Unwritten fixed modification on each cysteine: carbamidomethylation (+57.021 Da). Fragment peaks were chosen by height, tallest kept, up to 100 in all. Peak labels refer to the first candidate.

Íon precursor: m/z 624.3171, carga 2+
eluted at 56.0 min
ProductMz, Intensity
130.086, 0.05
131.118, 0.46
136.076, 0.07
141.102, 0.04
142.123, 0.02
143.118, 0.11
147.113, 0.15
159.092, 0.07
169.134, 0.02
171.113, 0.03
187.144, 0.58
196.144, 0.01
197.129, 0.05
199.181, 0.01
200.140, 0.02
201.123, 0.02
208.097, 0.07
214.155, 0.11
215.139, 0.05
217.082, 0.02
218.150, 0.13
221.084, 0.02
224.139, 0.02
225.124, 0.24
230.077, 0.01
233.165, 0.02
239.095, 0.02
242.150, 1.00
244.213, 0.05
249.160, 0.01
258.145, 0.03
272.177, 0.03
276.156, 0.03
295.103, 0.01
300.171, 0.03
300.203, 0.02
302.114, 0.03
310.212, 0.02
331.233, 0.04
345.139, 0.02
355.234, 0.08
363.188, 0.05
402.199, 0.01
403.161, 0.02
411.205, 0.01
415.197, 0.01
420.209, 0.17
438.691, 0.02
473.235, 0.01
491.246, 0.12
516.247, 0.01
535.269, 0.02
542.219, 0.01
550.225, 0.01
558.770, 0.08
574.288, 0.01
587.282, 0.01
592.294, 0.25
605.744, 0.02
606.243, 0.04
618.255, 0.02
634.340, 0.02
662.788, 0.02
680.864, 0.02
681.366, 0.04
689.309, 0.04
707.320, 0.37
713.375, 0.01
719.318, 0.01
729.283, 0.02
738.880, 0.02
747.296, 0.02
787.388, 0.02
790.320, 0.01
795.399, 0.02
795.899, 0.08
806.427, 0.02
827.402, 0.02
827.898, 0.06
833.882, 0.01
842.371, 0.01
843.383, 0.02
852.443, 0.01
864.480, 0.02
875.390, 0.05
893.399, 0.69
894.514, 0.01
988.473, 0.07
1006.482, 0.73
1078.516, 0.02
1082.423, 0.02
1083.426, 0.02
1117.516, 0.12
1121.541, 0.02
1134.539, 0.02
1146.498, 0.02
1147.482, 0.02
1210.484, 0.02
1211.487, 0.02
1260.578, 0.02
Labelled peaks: 147.113: y1 | 276.156: y2 | 363.188: y3 | 420.209: y4 | 491.246: y5 | 592.294: y6 | 707.320: y7 | 893.399: y8 | 1006.482: y9 | 1134.539: y10 | 242.150: b2 | 355.234: b3 | 130.086: y1-NH3 | 258.145: y2-H2O | 402.199: y4-H2O | 473.235: y5-H2O | 574.288: y6-H2O | 689.309: y7-H2O | 875.390: y8-H2O | 438.691: y8-NH3++ | 988.473: y9-H2O | 1117.516: y10-NH3 | 558.770: y10-H2O++ | 224.139: b2-H2O | 225.124: b2-NH3 | 214.155: a2 | 217.082: DT internal | 272.177: IW-CO internal | 300.171: IW internal | 302.114: WD internal | 345.139: DTAG internal | 403.161: WDT internal | 415.197: IWD internal | 516.247: IWDT internal | 159.092: immonium W
Candidate sequences:
1) LQIWDTAGSEK | 99%
Formula: C55H86N14O19
Theoretical neutral mass: 1246.6194 Da
Bonds covered: 10 of 10
Precursor neutral mass: 1246.620 Da

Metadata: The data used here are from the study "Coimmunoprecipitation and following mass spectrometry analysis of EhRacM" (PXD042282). The sample derives from Entamoeba histolytica HM-1:IMSS. Recorded for this sample: strain: HM-1:IMSS; material: trophozoites; genotype: HA-EhRacM overexpression; treatment: DSP crosslinking; medium: BIS medium; extract: anti-HA co-immunoprecipitation eluate. For digestion, trypsin was used. Analysis was carried out on Orbitrap Fusion Lumos.